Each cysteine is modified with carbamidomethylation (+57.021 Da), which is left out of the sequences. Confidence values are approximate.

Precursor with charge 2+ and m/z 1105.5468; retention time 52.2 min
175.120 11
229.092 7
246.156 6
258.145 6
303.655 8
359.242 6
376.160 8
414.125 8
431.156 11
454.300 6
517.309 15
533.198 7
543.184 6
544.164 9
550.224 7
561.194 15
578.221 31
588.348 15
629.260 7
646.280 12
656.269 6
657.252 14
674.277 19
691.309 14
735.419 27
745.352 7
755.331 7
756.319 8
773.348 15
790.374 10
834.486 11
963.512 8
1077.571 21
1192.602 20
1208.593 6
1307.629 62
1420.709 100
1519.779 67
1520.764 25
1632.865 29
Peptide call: SDNNFLVIDDNEVFAGTLAR, 99%
Chemical formula: C96H148N26O34
Monoisotopic mass: 2209.0651 Da
Precursor error: +6.3 ppm
Matched intensity: 79%
Precursor neutral mass: 2209.079 Da
Order not shown by the fragments: S1-N4, N11-E12, G16-T17
Fragment ions:
- y1, 175.120
- y2, 246.156
- y3, 359.242
- y5, 517.309
- y6, 588.348
- y7, 735.419
- y8, 834.486
- y10, 1077.571
- y11, 1192.602
- y12, 1307.629
- y13, 1420.709
- y14, 1519.779
- y15, 1632.865
- b4, 431.156
- b5, 578.221
- b6, 691.309
- b7, 790.374
- b4-NH3, 414.125
- b5-NH3, 561.194
- b6-NH3, 674.277
- b7-NH3, 773.348
- a5, 550.224
- int NN, 229.092
- int NNF, 376.160

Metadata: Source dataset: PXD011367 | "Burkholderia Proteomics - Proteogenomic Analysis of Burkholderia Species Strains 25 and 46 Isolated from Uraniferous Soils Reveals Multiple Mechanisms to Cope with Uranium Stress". The biological source of the sample is Burkholderia sp. H5.7(2011). Sample details: strain: SRS-46; genome: SAMN08567954; material: cells; treatment: untreated (no uranium); dose: 0 µM uranium; time: 1 day; medium: 4 M medium with 0.04% yeast extract. The proteins were cleaved with trypsin. The instrument was Q Exactive.